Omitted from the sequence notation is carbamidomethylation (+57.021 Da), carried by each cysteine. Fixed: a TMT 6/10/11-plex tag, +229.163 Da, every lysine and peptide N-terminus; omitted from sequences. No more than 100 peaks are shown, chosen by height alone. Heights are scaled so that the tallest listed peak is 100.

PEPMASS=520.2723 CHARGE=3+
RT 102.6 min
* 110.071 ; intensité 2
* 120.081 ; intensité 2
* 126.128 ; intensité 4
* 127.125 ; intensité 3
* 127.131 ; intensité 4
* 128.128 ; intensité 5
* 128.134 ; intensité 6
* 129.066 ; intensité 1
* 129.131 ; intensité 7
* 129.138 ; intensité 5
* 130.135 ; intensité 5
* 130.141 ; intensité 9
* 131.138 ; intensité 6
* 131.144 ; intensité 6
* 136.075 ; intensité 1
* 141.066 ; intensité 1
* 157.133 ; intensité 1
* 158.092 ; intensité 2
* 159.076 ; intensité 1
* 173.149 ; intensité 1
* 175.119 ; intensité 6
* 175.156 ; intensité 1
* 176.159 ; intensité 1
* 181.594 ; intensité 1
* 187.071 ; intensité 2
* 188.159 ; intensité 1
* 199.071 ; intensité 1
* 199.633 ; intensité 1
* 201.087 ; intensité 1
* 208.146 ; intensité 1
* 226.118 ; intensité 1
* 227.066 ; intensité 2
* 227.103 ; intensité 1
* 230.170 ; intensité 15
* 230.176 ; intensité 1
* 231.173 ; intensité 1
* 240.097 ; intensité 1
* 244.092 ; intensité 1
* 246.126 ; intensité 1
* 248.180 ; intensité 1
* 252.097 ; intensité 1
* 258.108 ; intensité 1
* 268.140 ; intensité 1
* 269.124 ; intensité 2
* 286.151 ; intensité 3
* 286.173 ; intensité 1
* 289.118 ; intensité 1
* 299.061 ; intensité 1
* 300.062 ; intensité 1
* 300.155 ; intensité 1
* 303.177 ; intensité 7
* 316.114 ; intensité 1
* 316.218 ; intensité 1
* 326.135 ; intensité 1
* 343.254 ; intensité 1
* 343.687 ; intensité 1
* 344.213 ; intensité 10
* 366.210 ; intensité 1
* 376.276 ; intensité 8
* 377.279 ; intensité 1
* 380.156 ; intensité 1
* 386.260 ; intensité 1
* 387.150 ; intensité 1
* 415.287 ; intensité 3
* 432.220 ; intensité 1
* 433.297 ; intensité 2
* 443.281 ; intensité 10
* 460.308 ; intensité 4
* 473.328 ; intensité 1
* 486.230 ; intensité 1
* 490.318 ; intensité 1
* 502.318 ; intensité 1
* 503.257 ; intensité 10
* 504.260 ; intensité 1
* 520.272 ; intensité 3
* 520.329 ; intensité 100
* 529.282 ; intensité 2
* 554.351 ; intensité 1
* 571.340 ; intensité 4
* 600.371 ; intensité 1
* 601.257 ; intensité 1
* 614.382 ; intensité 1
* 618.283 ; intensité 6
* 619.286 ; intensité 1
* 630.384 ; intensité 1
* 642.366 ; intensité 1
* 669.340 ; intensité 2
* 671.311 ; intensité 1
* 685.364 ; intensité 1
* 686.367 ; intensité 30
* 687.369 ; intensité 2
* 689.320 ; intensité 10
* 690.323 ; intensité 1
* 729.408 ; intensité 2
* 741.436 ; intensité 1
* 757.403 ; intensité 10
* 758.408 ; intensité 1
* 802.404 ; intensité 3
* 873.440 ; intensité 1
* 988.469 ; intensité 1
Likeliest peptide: NVQDAIADAEQR
How sure: 0.99
Mods: only the fixed ones
Monoisotopic mass: 1557.7950 Da
Intensity explained: 58%
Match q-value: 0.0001
From protein: Keratin, type II cytoskeletal 2 epidermal (KRT2, P35908)
Taxon: Homo sapiens
Neutral mass: 1557.795 Da
Ions assigned:
reporter 126.128
reporter 127.125
reporter 127.131
reporter 128.128
reporter 128.134
reporter 129.131
reporter 129.138
reporter 130.135
reporter 130.141
reporter 131.138
reporter 131.144
y1-NH3 158.092
internal DA-CO 159.076
y1 175.119
internal DA 187.071
internal AE 201.087
whole tag 230.170
whole tag iso1 231.173
internal EQ-H2O 240.097
internal QD 244.092
internal EQ 258.108
y2-NH3 286.151
internal DAI 300.155
y2 303.177
internal DAE 316.114
a1 316.218
b1 344.213
internal ADAE 387.150
a2 415.287
y3 432.220
b2 443.281
y4-NH3 486.230
y4 503.257
y4 iso1 504.260
p+++ 520.272
b3 571.340
y5-NH3 601.257
y5 618.283
y5 iso1 619.286
b4-NH3 669.340
y6-H2O 671.311
b4 686.367
b4 iso1 687.369
y6 689.320
y6 iso1 690.323
a5 729.408
b5 757.403
b5 iso1 758.408
y7 802.404
y8 873.440
y9 988.469

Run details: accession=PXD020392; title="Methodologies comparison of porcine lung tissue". The sample originates from Sus scrofa domesticus. Sample conditions: material: lung tissue; tmt mix: control and hydrogen sulfide inhalation lung samples; fraction: fraction 4. The proteins were cleaved with trypsin. For these measurements the instrument was Orbitrap Fusion Lumos and fragmentation was done by HCD.